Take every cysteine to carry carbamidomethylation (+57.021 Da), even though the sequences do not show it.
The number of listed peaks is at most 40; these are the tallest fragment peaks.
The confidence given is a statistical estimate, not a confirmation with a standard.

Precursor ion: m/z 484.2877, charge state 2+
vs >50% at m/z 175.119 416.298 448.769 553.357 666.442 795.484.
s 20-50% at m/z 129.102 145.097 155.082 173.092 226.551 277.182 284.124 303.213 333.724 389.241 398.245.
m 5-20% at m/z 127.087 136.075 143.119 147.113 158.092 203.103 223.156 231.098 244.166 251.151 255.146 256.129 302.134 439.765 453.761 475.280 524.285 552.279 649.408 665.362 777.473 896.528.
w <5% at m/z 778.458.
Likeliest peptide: ATELHLKR
Match confidence: 99%
Precursor mass error: -0.2 ppm; Backbone bonds with an ion: 7 of 7; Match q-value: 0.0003; Species: Fervidobacterium changbaicum; Observed mass: 966.561 Da; Peptide ends: one end was not made by the enzyme; Order taken from the database: none
Assignments: y1 at 175.12, y2 at 303.21, y3 at 416.30, y4 at 553.36, y4 2+ at 277.18, y5 at 666.44, y5 2+ at 333.72, y6 at 795.48, y6 2+ at 398.25, y7 at 896.53, y7 2+ at 448.77, b2 at 173.09, b3 at 302.13, b5 at 552.28, b6 at 665.36, y1-NH3 at 158.09, y5-NH3 at 649.41, y6-H2O at 777.47, y6-NH3 at 778.46, y6-H2O 2+ at 389.24, y7-H2O 2+ at 439.77, b2-H2O at 155.08, b3-H2O at 284.12, a2 at 145.10, a5 at 524.29, precursor-H2O 2+ at 475.28, internal TE-CO at 203.10, internal LH-CO at 223.16, internal TE at 231.10, internal LH at 251.15

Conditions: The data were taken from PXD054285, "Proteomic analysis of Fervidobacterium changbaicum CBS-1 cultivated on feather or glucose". The specimen is from Fervidobacterium changbaicum. Sample conditions: strain: CBS-1; genome: CP026721. Proteolytic enzyme: trypsin. Instrument used: Orbitrap Exploris 480.